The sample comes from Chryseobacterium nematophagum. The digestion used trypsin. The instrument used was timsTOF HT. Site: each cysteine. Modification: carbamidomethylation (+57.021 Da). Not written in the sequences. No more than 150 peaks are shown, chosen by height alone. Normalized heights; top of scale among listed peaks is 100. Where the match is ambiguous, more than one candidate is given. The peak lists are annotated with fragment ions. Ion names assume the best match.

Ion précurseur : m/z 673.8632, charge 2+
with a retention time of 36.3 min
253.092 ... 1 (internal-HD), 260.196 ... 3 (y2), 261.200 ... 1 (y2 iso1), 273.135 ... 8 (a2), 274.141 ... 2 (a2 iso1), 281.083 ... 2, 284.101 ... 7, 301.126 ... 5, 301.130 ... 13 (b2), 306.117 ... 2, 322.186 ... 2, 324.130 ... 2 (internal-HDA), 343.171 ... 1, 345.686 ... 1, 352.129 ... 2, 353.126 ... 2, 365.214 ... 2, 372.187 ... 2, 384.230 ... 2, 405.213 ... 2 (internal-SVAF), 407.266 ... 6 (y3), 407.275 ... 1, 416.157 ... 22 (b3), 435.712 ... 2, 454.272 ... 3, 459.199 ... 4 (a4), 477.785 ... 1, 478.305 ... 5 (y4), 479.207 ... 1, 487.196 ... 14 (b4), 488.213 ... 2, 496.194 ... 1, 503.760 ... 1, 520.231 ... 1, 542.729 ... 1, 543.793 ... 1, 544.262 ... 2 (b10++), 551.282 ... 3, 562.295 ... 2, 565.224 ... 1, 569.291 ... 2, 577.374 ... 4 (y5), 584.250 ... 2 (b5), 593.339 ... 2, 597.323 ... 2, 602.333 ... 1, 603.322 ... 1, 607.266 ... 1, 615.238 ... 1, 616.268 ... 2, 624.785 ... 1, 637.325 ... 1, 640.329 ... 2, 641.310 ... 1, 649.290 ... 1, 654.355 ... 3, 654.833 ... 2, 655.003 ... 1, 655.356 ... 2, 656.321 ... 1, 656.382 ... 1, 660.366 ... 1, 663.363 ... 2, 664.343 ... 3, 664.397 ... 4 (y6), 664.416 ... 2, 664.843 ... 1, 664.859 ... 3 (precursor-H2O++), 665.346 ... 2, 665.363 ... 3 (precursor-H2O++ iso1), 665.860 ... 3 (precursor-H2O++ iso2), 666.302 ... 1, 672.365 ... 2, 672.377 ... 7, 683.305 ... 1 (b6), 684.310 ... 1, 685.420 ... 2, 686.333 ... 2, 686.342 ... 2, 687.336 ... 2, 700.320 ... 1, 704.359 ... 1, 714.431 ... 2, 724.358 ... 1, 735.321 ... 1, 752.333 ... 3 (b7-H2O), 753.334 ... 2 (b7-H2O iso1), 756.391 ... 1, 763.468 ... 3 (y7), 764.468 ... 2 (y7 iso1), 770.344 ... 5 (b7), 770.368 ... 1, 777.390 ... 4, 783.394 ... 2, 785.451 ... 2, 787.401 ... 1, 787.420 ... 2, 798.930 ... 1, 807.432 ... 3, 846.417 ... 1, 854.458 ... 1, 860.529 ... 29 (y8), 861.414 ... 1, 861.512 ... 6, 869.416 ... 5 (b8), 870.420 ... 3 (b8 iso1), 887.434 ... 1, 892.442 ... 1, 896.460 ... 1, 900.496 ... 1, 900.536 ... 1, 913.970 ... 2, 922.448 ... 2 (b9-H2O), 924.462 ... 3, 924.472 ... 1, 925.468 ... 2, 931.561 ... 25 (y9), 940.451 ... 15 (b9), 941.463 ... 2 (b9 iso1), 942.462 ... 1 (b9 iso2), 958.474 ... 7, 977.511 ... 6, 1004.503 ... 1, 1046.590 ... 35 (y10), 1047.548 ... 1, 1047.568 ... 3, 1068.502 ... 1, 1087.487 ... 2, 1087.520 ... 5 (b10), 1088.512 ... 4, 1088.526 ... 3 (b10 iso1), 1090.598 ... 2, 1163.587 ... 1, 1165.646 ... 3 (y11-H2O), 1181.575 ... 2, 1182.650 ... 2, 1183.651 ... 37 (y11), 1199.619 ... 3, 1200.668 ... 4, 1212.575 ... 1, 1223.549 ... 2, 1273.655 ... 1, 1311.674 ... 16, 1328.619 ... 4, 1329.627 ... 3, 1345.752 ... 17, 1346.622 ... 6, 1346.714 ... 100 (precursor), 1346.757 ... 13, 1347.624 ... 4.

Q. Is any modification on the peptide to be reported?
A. None.

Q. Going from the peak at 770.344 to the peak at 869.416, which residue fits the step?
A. The interval measures 99.072 and matches valine (V), residue mass 99.068.

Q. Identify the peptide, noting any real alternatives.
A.
- YHDAPVSVAFIK - 0.99